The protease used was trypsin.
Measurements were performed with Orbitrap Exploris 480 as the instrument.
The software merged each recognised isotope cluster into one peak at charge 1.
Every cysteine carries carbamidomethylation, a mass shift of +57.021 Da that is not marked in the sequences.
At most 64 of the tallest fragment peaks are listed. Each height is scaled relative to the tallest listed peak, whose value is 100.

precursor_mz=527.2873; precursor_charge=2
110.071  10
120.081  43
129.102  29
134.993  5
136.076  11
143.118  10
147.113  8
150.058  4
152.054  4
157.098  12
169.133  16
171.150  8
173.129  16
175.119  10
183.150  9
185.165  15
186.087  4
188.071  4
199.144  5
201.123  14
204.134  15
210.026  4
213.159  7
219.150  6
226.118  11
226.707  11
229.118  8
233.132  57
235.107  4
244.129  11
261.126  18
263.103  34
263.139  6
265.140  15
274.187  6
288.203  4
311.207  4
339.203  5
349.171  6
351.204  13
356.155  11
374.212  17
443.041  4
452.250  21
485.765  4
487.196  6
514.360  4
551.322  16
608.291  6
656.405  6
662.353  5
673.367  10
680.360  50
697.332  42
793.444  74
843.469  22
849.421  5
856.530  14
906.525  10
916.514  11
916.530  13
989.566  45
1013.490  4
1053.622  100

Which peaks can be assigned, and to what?
- F immonium, 120.081
- y1-H2O, 129.102
- y1, 147.113
- y2, 204.134
- a2, 233.132
- b2, 261.126
- y3, 351.204
- b3, 374.212
- y4, 452.250
- y5, 551.322
- y6-H2O, 662.353
- y6, 680.360
- y7, 793.444
- y8, 906.525

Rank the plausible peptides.
M[Oxidation]LLEVTFGK 99%

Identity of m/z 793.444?
It is y7 at m/z 793.444: the last 7 residues (LEVTFGK), charge 1+.

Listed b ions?
b2 and b3.